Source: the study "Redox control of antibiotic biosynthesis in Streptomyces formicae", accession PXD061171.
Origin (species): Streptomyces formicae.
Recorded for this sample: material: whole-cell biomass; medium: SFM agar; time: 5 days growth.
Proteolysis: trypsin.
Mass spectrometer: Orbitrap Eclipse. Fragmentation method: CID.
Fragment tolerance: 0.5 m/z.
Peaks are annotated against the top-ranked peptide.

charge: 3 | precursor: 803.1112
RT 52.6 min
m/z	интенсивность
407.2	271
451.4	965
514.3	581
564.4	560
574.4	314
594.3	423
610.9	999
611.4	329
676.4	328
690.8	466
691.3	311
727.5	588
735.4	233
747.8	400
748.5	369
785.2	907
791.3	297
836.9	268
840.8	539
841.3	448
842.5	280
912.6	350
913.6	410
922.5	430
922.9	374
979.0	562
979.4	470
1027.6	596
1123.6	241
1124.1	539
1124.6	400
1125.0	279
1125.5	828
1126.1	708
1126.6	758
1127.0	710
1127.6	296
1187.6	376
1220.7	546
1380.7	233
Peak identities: 451.4: y1; 735.4: y3; 836.9: b11 2+; 979.0: b13 2+
ID: [+304.2071]-K[+304.2071]GNSSGPASYDHFK[+304.2071]
Confidence in the match: 60%
Observed mass: 2406.312 Da